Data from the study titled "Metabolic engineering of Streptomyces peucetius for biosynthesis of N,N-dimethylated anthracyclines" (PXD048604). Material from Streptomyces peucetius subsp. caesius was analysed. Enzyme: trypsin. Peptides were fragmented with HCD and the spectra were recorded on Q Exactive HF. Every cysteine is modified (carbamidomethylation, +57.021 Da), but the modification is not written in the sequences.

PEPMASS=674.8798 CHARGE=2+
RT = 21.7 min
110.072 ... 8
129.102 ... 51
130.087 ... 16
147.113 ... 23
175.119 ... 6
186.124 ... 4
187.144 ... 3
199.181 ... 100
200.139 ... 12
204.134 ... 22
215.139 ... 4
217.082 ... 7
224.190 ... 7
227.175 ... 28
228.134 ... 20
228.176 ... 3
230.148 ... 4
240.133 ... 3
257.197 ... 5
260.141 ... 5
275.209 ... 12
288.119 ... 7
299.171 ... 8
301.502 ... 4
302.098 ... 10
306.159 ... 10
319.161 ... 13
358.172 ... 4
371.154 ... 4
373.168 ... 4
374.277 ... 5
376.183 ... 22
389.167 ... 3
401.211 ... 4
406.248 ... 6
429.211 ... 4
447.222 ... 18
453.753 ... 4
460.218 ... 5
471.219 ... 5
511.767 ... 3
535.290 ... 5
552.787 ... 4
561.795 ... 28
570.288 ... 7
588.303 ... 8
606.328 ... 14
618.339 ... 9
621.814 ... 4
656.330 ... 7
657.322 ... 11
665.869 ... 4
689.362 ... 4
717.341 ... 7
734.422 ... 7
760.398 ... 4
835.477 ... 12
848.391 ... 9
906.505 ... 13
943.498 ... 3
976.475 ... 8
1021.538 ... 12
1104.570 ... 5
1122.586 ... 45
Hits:
  IITDATKAEMKK (0.99)
Modifications: none
Elemental formula: C58H105N15O19S
Error: +1.4 ppm
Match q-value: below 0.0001
Marked peaks:
110.072 ... 8 n/a
129.102 ... 51 y1-18
130.087 ... 16 y1-17
147.113 ... 23 y1
175.119 ... 6 n/a
186.124 ... 4 n/a
187.144 ... 3 IT-28 internal
199.181 ... 100 a2
200.139 ... 12 KA internal
204.134 ... 22 n/a
215.139 ... 4 IT internal
217.082 ... 7 TD internal
224.190 ... 7 n/a
227.175 ... 28 b2
228.134 ... 20 n/a
228.176 ... 3 n/a
230.148 ... 4 TK internal
240.133 ... 3 n/a
257.197 ... 5 y2-18
260.141 ... 5 MK internal
275.209 ... 12 y2
288.119 ... 7 TDA internal
299.171 ... 8 n/a
301.502 ... 4 n/a
302.098 ... 10 n/a
306.159 ... 10 n/a
319.161 ... 13 n/a
358.172 ... 4 n/a
371.154 ... 4 n/a
373.168 ... 4 n/a
374.277 ... 5 n/a
376.183 ... 22 n/a
389.167 ... 3 TDAT internal
401.211 ... 4 n/a
406.248 ... 6 y3
429.211 ... 4 n/a
447.222 ... 18 n/a
453.753 ... 4 y8^2
460.218 ... 5 n/a
471.219 ... 5 n/a
511.767 ... 3 n/a
535.290 ... 5 y4
552.787 ... 4 y10-18^2
561.795 ... 28 y10^2
570.288 ... 7 n/a
588.303 ... 8 n/a
606.328 ... 14 y5
618.339 ... 9 y11^2
621.814 ... 4 n/a
656.330 ... 7 n/a
657.322 ... 11 n/a
665.869 ... 4 prec-18^2
689.362 ... 4 n/a
717.341 ... 7 n/a
734.422 ... 7 y6
760.398 ... 4 n/a
835.477 ... 12 y7
848.391 ... 9 n/a
906.505 ... 13 y8
943.498 ... 3 b9
976.475 ... 8 n/a
1021.538 ... 12 y9
1104.570 ... 5 y10-18
1122.586 ... 45 y10